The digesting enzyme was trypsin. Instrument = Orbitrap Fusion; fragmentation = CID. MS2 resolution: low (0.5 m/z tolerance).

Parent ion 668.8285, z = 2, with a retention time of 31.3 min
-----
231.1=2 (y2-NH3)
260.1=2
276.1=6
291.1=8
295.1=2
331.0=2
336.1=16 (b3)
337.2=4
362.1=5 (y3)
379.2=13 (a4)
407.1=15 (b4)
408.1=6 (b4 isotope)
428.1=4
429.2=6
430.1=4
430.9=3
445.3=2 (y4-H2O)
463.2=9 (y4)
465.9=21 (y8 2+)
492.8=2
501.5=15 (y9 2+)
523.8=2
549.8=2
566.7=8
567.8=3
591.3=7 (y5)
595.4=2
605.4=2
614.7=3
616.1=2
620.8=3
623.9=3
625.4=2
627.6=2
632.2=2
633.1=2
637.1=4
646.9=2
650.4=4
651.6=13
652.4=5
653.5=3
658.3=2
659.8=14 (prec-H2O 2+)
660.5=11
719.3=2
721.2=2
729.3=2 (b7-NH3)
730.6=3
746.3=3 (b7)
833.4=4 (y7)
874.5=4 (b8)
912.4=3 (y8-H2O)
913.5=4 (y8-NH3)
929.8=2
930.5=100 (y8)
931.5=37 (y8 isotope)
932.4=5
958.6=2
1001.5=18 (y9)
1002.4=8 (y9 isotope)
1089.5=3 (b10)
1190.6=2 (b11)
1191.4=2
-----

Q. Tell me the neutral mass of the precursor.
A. The calculation (m/z − 1.00728) × 2 returns 1335.642 Da.

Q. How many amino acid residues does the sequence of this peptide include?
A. Length: 12 residues.

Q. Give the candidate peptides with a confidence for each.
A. FGMAPNQQTNTK (confidence 99%)

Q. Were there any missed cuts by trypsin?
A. Count: 0.

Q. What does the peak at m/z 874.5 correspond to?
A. For m/z 874.5, the assignment is b8: the first 8 residues (FGMAPNQQ), charge 1+.

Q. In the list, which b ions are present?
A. b3, b4, b7, b8, b10 and b11.

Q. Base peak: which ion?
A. The signal at m/z 930.5 corresponds to y8, namely the last 8 residues (PNQQTNTK), charge 1+.